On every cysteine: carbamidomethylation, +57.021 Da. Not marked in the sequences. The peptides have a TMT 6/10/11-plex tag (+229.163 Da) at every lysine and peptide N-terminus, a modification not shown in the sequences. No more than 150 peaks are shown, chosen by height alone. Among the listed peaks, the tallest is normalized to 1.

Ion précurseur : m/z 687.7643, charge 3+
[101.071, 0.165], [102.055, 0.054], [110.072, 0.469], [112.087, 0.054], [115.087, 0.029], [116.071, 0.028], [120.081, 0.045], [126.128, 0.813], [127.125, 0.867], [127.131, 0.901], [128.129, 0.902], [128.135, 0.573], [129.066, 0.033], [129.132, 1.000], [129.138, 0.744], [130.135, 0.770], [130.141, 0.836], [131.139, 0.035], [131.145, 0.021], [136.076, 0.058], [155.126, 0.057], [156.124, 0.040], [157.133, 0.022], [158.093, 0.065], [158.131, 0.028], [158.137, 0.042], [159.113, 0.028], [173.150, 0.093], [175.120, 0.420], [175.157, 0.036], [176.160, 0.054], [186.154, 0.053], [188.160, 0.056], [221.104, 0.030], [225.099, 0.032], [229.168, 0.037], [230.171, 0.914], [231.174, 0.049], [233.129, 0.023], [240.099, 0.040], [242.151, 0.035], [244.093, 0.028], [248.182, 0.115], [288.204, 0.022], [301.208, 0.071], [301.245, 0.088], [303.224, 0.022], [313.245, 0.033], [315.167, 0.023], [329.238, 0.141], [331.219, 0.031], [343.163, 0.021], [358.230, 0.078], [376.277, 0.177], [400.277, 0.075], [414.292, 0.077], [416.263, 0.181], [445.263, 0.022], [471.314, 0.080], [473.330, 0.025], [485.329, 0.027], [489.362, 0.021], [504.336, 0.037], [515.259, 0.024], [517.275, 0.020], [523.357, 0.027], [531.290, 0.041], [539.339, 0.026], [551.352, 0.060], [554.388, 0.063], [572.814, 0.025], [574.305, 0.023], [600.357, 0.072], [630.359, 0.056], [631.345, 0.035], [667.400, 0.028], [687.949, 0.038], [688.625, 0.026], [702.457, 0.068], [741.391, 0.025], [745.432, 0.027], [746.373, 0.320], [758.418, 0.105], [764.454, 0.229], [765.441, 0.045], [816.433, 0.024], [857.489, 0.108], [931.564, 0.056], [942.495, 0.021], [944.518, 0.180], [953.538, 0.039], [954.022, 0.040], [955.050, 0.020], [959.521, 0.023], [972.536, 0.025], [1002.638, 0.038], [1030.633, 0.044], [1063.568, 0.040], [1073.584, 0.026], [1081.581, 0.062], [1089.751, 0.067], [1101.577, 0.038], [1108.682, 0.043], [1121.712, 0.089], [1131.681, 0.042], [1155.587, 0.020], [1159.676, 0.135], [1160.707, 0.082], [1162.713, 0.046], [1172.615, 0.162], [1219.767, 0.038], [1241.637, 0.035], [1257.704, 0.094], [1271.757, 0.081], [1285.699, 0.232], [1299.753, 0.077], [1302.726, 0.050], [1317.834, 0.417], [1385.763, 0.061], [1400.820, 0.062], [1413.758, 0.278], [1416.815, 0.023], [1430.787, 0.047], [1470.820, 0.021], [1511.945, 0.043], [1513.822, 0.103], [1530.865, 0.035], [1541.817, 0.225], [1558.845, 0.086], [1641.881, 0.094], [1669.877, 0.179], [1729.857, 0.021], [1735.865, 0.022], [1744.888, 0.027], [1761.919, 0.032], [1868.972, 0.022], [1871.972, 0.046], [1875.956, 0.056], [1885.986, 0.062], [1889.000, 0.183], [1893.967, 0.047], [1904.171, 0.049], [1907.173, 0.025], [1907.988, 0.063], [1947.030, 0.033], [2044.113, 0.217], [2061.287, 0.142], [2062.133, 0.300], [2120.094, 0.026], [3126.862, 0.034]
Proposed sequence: ALHHGIDLEKIK (good)
Modified residues: only the fixed ones | Molecular formula: C86[13C]12H164N21[15N]3O23 | Cleavages seen: 6 of 11 | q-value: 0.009 | Protein: Aspartate--tRNA ligase, cytoplasmic (DARS1, P14868) | Residues: 442-453 | Organism: Homo sapiens | Neutral mass: 2060.271 Da
Labelled peaks: 102.055 imm E, 110.072 imm H, 126.128 reporter, 127.125 reporter, 127.131 reporter, 128.129 reporter, 128.135 reporter, 129.132 reporter, 129.138 reporter, 130.135 reporter, 130.141 reporter, 131.139 reporter, 131.145 reporter, 230.171 whole tag, 231.174 whole tag 13C, 301.208 b1, 376.277 y1, 414.292 b2, 489.362 y2, 523.357 a3, 551.352 b3, 745.432 b5, 2061.287 p

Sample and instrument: The material is from Homo sapiens. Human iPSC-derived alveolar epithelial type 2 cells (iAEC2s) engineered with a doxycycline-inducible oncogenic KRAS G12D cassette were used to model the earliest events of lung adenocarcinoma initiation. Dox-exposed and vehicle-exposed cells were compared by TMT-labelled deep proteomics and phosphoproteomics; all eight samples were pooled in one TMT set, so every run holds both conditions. Proteolysis was carried out with trypsin. The peptides were measured on Q Exactive HF-X. The peak lists were processed by MaxQuant, which moves fragments of known charge to their 1+ m/z.